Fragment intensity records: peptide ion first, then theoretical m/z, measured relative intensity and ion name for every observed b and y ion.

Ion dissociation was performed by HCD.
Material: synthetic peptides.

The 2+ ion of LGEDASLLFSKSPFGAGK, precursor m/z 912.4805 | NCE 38
147.113 976 = y1
171.113 2117 = b2
204.134 2778 = y2
275.171 1571 = y3
300.155 1504 = b3
332.193 4216 = y4
415.182 1749 = b4
479.261 1184 = y5
486.219 603 = b5
513.274 253 = y10^2
569.816 203 = y11^2
573.251 883 = b6
576.314 10000 = y6
663.346 4746 = y7
686.336 485 = b7
791.441 1151 = y8
878.473 2069 = y9
1025.542 2198 = y10
1138.625 1232 = y11
1248.647 228 = b12
1251.710 500 = y12
1338.742 324 = y13

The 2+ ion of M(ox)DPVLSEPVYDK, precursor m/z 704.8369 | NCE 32
147.113 1151 = y1
262.140 1825 = y2
263.070 6221 = b2
360.122 1766 = b3
425.203 3506 = y3
459.191 2428 = b4
524.271 302 = y4
525.279 121 = y9^2
572.275 1044 = b5
573.806 2947 = y10^2
621.324 10000 = y5
659.307 303 = b6
750.367 1156 = y6
788.349 121 = b7
837.399 7021 = y7
950.483 9502 = y8
1049.551 2561 = y9
1146.604 6328 = y10
1261.631 470 = y11

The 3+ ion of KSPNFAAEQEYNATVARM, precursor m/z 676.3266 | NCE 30
150.058 1143 = y1
216.134 709 = b2
306.159 957 = y2
323.171 882 = b6^2
377.197 3638 = y3
423.211 1193 = b8^2
427.230 1134 = b4
463.232 529 = y8^2
476.265 4971 = y4
551.762 1209 = b10^2
574.298 1948 = b5
577.313 10000 = y5
645.336 2632 = b6
648.350 7612 = y6
716.373 3857 = b7
725.833 934 = b13^2
762.393 9312 = y7
845.415 3367 = b8
925.456 4834 = y8
973.474 2262 = b9
1054.499 1840 = y9
1102.516 3315 = b10

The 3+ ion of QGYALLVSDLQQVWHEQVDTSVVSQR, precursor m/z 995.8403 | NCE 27
175.119 389 = y1
186.087 844 = b2
303.178 178 = y2
349.151 2659 = b3
390.210 739 = y3
420.188 1511 = b4
489.278 547 = y4
533.272 1410 = b5
559.794 79 = y10^2
588.346 246 = y5
646.356 1357 = b6
675.378 243 = y6
692.844 801 = y12^2
745.424 993 = b7
776.426 1409 = y7
785.884 1120 = y13^2
832.456 218 = b8
835.418 696 = y14^2
891.453 1517 = y8
899.448 720 = y15^2
934.471 93 = b16^2
947.483 194 = b9
963.477 962 = y16^2
990.521 9644 = y9
998.500 120 = b17^2
1020.019 1467 = y17^2
1060.567 101 = b10
1077.532 1909 = y18^2
1105.547 90 = b19^2
1118.580 675 = y10
1121.048 10000 = y19^2
1170.583 9053 = y20^2
1188.626 133 = b11
1227.125 7461 = y21^2
1247.623 844 = y11
1283.667 2683 = y22^2
1316.684 110 = b12
1319.185 2010 = y23^2
1384.682 941 = y12
1400.717 516 = y24^2
1429.228 219 = y25^2
1570.761 861 = y13
1669.829 225 = y14
1797.888 105 = y15